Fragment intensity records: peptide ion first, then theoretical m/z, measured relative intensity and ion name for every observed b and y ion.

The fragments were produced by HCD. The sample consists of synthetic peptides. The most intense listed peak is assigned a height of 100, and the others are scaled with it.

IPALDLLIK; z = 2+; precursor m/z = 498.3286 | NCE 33
147.113 31 y1
211.144 17 b2
260.197 11 y2
282.181 11 b3
441.787 100 y8 2+
510.292 19 b5
601.392 12 y5
623.376 27 b6
714.476 46 y6
785.513 64 y7
882.566 39 y8

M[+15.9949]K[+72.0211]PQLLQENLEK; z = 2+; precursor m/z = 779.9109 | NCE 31
147.113 99 y1
276.155 5 y2
348.159 61 b2
389.239 8 y3
400.223 8 b6 2+
445.212 9 b3
503.282 7 y4
606.335 32 y10 2+
632.325 20 y5
642.337 1 b10 2+
686.354 2 b5
706.393 2 y11 2+
760.384 15 y6
799.438 4 b6
873.468 33 y7
986.552 12 y8
1114.610 7 y9
1211.663 100 y10
1283.666 4 b10
1411.779 1 y11

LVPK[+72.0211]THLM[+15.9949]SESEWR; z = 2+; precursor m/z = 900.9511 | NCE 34
175.119 100 y1
361.198 33 y2
577.273 16 y4
793.348 13 y6
794.875 67 y12 2+
940.383 17 y7
1190.526 17 y9
1291.574 16 y10